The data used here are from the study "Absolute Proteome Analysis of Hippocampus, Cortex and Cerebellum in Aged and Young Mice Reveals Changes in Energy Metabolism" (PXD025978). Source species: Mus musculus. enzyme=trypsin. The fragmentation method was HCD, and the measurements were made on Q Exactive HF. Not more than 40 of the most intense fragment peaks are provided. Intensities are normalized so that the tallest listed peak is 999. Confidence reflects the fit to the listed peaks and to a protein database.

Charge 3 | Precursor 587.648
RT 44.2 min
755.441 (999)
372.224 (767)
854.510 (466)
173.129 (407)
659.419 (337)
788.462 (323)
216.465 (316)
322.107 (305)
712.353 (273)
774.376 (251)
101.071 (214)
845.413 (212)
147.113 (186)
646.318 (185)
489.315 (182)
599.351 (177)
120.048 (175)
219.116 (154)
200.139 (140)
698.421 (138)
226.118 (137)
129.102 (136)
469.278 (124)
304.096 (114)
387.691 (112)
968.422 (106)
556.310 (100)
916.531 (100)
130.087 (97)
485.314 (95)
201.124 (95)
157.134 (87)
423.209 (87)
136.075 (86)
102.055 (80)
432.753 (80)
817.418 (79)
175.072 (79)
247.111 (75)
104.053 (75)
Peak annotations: 659.419: y6, 788.462: y7, 774.376: b6, 101.071: imm(Q), 845.413: b7, 147.113: y1, 646.318: b5, 489.315: y4, 200.139: a2, 129.102: y1-H2O, 387.691: b6^2, 130.087: y1-NH3, 423.209: b7^2, 102.055: imm(E), 817.418: a7, 104.053: imm(M)
What it could be: {"NIRMMQAQEAVSRVK": "99%"}
Mods: none
Backbone bonds with an ion: 7 of 14
Species: Mus musculus
Precursor neutral mass: 1759.922 Da
Residues whose order the peaks leave open: N1-M5, A10-V11, S12-V14